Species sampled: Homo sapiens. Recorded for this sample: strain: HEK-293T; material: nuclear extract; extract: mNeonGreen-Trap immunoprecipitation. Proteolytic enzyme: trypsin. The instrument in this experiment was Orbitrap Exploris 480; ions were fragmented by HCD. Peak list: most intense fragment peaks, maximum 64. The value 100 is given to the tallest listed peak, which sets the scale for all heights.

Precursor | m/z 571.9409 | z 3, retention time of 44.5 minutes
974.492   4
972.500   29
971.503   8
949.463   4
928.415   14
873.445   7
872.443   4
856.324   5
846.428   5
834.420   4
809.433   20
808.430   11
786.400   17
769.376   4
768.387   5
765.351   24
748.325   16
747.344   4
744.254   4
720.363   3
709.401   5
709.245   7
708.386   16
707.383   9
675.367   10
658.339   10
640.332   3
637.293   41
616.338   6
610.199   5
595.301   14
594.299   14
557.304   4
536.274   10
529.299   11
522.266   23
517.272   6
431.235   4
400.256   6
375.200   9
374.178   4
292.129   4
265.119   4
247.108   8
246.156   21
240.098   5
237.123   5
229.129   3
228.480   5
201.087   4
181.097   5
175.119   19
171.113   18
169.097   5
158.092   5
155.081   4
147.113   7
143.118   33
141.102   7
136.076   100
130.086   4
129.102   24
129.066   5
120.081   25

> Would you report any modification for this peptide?
No, none.

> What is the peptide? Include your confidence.
1. KSLAEEQYQDFEAR (confidence 0.99)

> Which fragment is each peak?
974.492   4 ?
972.500   29 ?
971.503   8 ?
949.463   4 b8
928.415   14 y7
873.445   7 ?
872.443   4 ?
856.324   5 ?
846.428   5 ?
834.420   4 ?
809.433   20 ?
808.430   11 ?
786.400   17 b7
769.376   4 b7-NH3
768.387   5 b7-H2O
765.351   24 y6
748.325   16 y6-NH3
747.344   4 y6-H2O
744.254   4 ?
720.363   3 ?
709.401   5 ?
709.245   7 ?
708.386   16 ?
707.383   9 ?
675.367   10 ?
658.339   10 b6
640.332   3 b6-H2O
637.293   41 y5
616.338   6 ?
610.199   5 ?
595.301   14 ?
594.299   14 ?
557.304   4 ?
536.274   10 ?
529.299   11 b5
522.266   23 y4
517.272   6 ?
431.235   4 ?
400.256   6 b4
375.200   9 y3
374.178   4 y6-H2O^2+
292.129   4 QY internal
265.119   4 ?
247.108   8 ?
246.156   21 y2
240.098   5 ?
237.123   5 ?
229.129   3 y2-NH3
228.480   5 ?
201.087   4 AE internal
181.097   5 ?
175.119   19 y1
171.113   18 ?
169.097   5 ?
158.092   5 y1-NH3
155.081   4 ?
147.113   7 ?
143.118   33 ?
141.102   7 ?
136.076   100 imm Y
130.086   4 ?
129.102   24 ?
129.066   5 ?
120.081   25 imm F
Probable co-eluting peptide: AVYTLYQQR, 2+, precursor 571.30. Ions: 171.11 (b2) | 431.24 (y3) | 594.30 (y4) | 707.38 (y5) | 808.43 (y6)